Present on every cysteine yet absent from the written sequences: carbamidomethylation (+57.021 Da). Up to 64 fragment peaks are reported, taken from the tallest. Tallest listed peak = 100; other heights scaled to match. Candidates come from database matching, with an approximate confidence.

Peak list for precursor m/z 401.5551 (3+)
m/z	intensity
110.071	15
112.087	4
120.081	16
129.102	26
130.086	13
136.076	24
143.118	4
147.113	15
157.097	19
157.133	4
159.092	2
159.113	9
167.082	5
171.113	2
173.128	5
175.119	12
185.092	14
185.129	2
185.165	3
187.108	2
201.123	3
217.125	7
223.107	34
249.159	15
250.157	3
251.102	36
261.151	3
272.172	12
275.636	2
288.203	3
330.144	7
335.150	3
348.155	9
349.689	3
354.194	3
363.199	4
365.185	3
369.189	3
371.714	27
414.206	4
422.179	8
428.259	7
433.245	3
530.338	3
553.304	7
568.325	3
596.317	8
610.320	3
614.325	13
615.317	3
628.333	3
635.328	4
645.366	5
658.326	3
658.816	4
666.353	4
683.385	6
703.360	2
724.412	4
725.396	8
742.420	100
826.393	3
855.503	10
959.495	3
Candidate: PSYIPDRVQK
Certainty: 99%
Other candidates: none
Modifications: none
Calculated monoisotopic mass: 1201.6455 Da
Precursor error: -1.7 ppm
Share of listed intensity explained: 66%
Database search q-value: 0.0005
Protein: Rab GDP dissociation inhibitor alpha (Gdi1, P50396)
Protein positions: 284-293
Protein's organism: Mus musculus
Measured neutral mass: 1201.643 Da
Termini: one end was not made by the enzyme
Residues the ladder does not order: R7-Q9
Annotation:
y(1)	147.113
y(4)	530.338
y(5)	645.366
y(6)	742.420
y(6)²⁺	371.714
y(7)	855.503
y(7)²⁺	428.259
y(9)²⁺	553.304
b(2)	185.092
b(3)	348.155
y(1)-H2O	129.102
y(1)-NH3	130.086
y(6)-H2O	724.412
y(6)-NH3	725.396
y(6)-NH3²⁺	363.199
b(2)-H2O	167.082
b(3)-H2O	330.144
a(2)	157.097
int. SY-CO	223.107
int. SY	251.102
int. PDR	369.189
int. PDRVQ	596.317
Imm-R-NH3	112.087
Imm-Y	136.076

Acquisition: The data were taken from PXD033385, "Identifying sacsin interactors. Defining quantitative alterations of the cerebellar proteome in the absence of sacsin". Species in the dataset: Homo sapiens and Mus musculus. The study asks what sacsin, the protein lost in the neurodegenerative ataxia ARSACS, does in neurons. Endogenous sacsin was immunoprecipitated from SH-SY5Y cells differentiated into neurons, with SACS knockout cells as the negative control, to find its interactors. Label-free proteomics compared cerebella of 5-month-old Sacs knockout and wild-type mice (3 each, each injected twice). Proteins were digested with trypsin. Fragmentation: HCD.